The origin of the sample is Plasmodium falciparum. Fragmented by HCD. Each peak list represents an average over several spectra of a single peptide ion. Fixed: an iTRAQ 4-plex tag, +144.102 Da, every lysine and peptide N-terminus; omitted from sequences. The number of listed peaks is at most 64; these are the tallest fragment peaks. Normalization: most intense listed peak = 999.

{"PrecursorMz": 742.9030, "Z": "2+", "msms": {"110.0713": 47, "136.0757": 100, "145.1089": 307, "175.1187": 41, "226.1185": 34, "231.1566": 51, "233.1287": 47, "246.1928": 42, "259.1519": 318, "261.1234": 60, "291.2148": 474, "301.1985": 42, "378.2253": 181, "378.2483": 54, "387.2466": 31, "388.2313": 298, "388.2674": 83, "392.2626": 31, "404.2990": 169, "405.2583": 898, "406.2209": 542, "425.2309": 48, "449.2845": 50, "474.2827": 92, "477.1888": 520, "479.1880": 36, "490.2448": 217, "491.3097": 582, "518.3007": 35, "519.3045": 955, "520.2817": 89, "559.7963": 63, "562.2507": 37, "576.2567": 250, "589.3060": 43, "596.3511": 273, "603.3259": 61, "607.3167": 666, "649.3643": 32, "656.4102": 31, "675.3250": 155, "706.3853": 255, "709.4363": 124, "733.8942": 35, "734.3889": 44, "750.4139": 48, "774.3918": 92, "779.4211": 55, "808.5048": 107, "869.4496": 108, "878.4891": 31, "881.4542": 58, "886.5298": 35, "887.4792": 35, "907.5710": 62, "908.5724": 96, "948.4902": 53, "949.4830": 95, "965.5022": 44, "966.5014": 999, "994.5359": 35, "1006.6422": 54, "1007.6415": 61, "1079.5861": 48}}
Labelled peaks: Y immonium (136.08); whole tag (145.11); a(1) (231.16); internal-PY-CO (233.13); b(1) (259.15); internal-PY (261.12); y(1) (291.21); a(2) (378.23); y(2)-H2O (387.25); y(2)-NH3 (388.23); y(2) (405.26); b(2) (406.22); a(3) (491.31); b(3) (519.30); y(3) (520.28); internal-PYVSD (562.25); y(4)-H2O (589.31); y(4) (607.32); y(5) (706.39); precursor-H2O++ (733.89); precursor-NH3++ (734.39); b(5) (779.42); y(6) (869.45); b(6) (878.49); b(7)-NH3 (948.49); y(7)-NH3 (949.48); y(7) (966.50); y(8) (1079.59)
Peptide call: NFLPYVSDNK
Assignment confidence: 0.99
Calculated monoisotopic mass: 1483.7915 Da
Bond coverage: 9 of 9